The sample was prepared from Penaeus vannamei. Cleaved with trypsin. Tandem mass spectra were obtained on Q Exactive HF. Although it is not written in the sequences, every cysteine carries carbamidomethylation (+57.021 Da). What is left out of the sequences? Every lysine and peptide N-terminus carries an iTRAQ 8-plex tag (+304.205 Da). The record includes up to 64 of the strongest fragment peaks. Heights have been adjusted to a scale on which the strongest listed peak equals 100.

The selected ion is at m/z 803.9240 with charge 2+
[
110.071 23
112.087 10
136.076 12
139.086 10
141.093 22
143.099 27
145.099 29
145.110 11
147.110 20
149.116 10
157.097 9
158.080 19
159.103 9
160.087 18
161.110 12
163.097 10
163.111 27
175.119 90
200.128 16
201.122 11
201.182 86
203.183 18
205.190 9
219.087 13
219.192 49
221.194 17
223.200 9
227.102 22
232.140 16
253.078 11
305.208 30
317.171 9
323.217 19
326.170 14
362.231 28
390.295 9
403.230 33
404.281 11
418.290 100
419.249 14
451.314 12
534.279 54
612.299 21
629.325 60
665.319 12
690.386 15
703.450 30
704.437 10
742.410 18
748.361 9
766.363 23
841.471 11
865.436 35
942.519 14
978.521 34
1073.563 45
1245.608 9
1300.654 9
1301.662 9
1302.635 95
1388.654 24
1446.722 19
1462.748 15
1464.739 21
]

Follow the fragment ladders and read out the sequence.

For the precursor at m/z 803.9240 in charge state 2+, the neutral mass is 1605.833 Da.

In the y series, reading runs from the C-terminus and begins at water plus a proton (19.018):
y1 175.119: +156.101 = R
y3 403.230: +228.111 = a gap (could be D + L/I, or E + V, or M + P, in either order)
y5 629.325: +226.095 = a gap (could be E + P, in either order)
y6 742.410: +113.085 = L/I
y7 841.471: +99.061 = V
y8 942.519: +101.048 = T
y9 1073.563: +131.044 = M
y11 1245.608: +172.045 = a gap (could be D + G, in either order)
Gap from the last y ion to MH+: 361.23 = G with the terminal +304.21

Start at 1.007 (a proton) and follow the b series from the N-terminus:
b1 362.231: +361.224 = G with the terminal +304.21
b2 419.249: +57.018 = G
b3 534.279: +115.030 = D
b4 665.319: +131.040 = M
b5 766.363: +101.044 = T
b6 865.436: +99.073 = V
b7 978.521: +113.085 = L/I

What the steps support is GGDMTVL<gap 226.095><gap 228.111>R; they leave the rest open. Read L as L or I.

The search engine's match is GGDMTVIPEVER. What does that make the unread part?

The gap of 226.095 is PE, calculated 226.095.
The gap of 228.111 is VE, calculated 228.111.
Whole peptide: calculated 1605.834 Da, measured 1605.833.

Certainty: 99%
Marked peaks:
* 112.09 = immonium R-NH3
* 175.12 = y1
* 326.17 = internal-PEV
* 362.23 = b1
* 403.23 = y3
* 419.25 = b2
* 534.28 = b3
* 612.30 = y5-NH3
* 629.33 = y5
* 665.32 = b4
* 742.41 = y6
* 748.36 = b5-H2O
* 766.36 = b5
* 841.47 = y7
* 865.44 = b6
* 942.52 = y8
* 978.52 = b7
* 1073.56 = y9
* 1245.61 = y11